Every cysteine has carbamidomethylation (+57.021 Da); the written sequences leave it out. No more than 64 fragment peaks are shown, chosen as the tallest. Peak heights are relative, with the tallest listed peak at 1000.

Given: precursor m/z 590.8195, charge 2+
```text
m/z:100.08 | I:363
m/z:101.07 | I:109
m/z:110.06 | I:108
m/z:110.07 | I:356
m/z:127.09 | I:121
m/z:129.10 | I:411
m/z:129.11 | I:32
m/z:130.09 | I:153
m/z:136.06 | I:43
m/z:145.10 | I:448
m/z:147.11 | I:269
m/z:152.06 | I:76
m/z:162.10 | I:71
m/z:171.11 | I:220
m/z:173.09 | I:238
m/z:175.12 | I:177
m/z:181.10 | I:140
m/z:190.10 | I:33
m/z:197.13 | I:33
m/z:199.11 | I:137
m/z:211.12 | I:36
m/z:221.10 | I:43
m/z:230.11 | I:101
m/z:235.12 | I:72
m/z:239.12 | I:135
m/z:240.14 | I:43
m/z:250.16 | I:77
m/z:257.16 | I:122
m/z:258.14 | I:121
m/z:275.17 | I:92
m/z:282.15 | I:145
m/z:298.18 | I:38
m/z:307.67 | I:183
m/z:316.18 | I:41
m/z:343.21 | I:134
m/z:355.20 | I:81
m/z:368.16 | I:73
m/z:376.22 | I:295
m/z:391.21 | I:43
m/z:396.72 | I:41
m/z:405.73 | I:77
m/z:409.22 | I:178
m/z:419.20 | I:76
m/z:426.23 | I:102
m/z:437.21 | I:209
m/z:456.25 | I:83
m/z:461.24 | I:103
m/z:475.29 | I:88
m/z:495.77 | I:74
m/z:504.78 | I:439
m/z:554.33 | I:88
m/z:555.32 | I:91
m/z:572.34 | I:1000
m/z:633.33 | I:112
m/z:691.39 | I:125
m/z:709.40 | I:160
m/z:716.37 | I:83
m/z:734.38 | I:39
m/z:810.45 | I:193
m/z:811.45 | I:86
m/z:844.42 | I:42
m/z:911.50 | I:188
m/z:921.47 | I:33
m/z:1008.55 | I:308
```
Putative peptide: ATPTTHPVTQK, 0.99
Elemental formula: C51H85N15O17
Mass error: -0.3 ppm
Explained intensity: 75%
Cleavages seen: 9 of 10
Species: Neurospora crassa
Peptide ends: one end was not made by the enzyme
Fragment assignments:
```text
m/z:100.08 | I:363 | ann:?
m/z:101.07 | I:109 | ann:immonium Q
m/z:110.06 | I:108 | ann:?
m/z:110.07 | I:356 | ann:immonium H
m/z:127.09 | I:121 | ann:?
m/z:129.10 | I:411 | ann:y1-H2O
m/z:129.11 | I:32 | ann:?
m/z:130.09 | I:153 | ann:y1-NH3
m/z:136.06 | I:43 | ann:?
m/z:145.10 | I:448 | ann:a2
m/z:147.11 | I:269 | ann:y1
m/z:152.06 | I:76 | ann:?
m/z:162.10 | I:71 | ann:?
m/z:171.11 | I:220 | ann:internal TP-CO
m/z:173.09 | I:238 | ann:b2
m/z:175.12 | I:177 | ann:?
m/z:181.10 | I:140 | ann:internal TP-H2O
m/z:190.10 | I:33 | ann:?
m/z:197.13 | I:33 | ann:internal PV
m/z:199.11 | I:137 | ann:internal TP
m/z:211.12 | I:36 | ann:internal TH-CO
m/z:221.10 | I:43 | ann:internal TH-H2O
m/z:230.11 | I:101 | ann:internal TQ
m/z:235.12 | I:72 | ann:internal HP
m/z:239.12 | I:135 | ann:internal TH
m/z:240.14 | I:43 | ann:?
m/z:250.16 | I:77 | ann:?
m/z:257.16 | I:122 | ann:y2-H2O
m/z:258.14 | I:121 | ann:y2-NH3
m/z:275.17 | I:92 | ann:y2
m/z:282.15 | I:145 | ann:?
m/z:298.18 | I:38 | ann:internal PVT
m/z:307.67 | I:183 | ann:?
m/z:316.18 | I:41 | ann:?
m/z:343.21 | I:134 | ann:?
m/z:355.20 | I:81 | ann:y6++
m/z:368.16 | I:73 | ann:?
m/z:376.22 | I:295 | ann:y3
m/z:391.21 | I:43 | ann:?
m/z:396.72 | I:41 | ann:y7-H2O++
m/z:405.73 | I:77 | ann:y7++
m/z:409.22 | I:178 | ann:?
m/z:419.20 | I:76 | ann:?
m/z:426.23 | I:102 | ann:internal PVTQ
m/z:437.21 | I:209 | ann:internal PTTH
m/z:456.25 | I:83 | ann:y8++
m/z:461.24 | I:103 | ann:?
m/z:475.29 | I:88 | ann:y4
m/z:495.77 | I:74 | ann:y9-H2O++
m/z:504.78 | I:439 | ann:y9++
m/z:554.33 | I:88 | ann:y5-H2O
m/z:555.32 | I:91 | ann:y5-NH3
m/z:572.34 | I:1000 | ann:y5
m/z:633.33 | I:112 | ann:internal PTTHPV
m/z:691.39 | I:125 | ann:y6-H2O
m/z:709.40 | I:160 | ann:y6
m/z:716.37 | I:83 | ann:?
m/z:734.38 | I:39 | ann:?
m/z:810.45 | I:193 | ann:y7
m/z:811.45 | I:86 | ann:?
m/z:844.42 | I:42 | ann:?
m/z:911.50 | I:188 | ann:y8
m/z:921.47 | I:33 | ann:?
m/z:1008.55 | I:308 | ann:y9
```

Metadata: The sample material stems from Neurospora crassa. Sample details: strain: FGSC 2489; genotype: wild type; medium: Vogel's salts, pre-grown on 2% sucrose; treatment: D-xylose; dose: 2 mM; time: 2 minute. The digestion used trypsin. Mass spectrometer used: Q Exactive.